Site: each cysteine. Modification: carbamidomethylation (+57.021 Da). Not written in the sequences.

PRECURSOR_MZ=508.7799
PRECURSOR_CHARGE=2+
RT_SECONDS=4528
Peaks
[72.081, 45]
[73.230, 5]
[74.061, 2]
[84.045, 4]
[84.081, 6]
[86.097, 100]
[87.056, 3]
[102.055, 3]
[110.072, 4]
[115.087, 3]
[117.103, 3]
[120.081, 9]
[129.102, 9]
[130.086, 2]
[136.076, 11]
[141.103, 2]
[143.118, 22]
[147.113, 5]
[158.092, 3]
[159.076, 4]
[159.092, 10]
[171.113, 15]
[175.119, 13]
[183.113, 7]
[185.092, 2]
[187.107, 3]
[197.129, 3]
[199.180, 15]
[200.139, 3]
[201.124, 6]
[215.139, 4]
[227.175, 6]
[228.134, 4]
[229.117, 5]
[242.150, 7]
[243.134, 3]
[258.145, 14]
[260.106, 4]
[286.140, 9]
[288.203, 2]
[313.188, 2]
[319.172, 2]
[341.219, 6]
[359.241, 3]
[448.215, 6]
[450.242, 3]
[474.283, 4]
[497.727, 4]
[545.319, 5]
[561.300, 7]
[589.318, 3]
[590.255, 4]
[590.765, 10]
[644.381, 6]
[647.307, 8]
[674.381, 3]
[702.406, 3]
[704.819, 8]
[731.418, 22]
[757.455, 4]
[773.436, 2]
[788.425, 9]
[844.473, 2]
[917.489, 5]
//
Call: VCLGEVLAR
Certainty: moderate, 75%
Competing matches: EDKVAWLR (very low, 5%); anything else (very low, 20%)
More than one sequence is compatible with the scan.
Measured neutral mass: 1015.545 Da
Labelled peaks (first sequence): {"86.097": "imm. L/I", "72.081": "imm. V", "175.119": "y1", "286.140": "int GEV", "644.381": "y6", "917.489": "y8", "84.045": "imm. E-H2O", "260.106": "b2", "757.455": "y7", "102.055": "imm. E", "158.092": "y1-NH3", "359.241": "y3", "450.242": "y8-H2O 2+"}

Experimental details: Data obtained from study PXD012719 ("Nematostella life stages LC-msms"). Sample species: Nematostella vectensis. The protease used was trypsin. Run on Q Exactive, fragmented with HCD.